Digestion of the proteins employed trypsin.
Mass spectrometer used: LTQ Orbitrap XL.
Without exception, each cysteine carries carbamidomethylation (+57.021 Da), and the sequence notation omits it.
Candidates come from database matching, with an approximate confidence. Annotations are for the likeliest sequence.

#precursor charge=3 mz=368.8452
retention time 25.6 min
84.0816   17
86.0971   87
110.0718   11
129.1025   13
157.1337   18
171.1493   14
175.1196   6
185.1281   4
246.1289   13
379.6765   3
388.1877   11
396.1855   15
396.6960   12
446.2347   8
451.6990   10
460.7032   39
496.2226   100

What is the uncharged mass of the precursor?
With 1.00728 as the proton mass, (m/z − 1.00728) × 3 = 1103.514 Da.

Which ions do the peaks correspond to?
imm. L/I	86.0971
a2	157.1337
y1	175.1196
b2	185.1281
y3++	246.1289
y6++	396.1855
y7-H2O++	451.6990
y7++	460.7032
y8++	496.2226

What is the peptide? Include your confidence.
LAEQGDRCR, 0.99

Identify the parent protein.
Uncharacterized protein (PP_0673, Q88Q25), residues 124 to 132.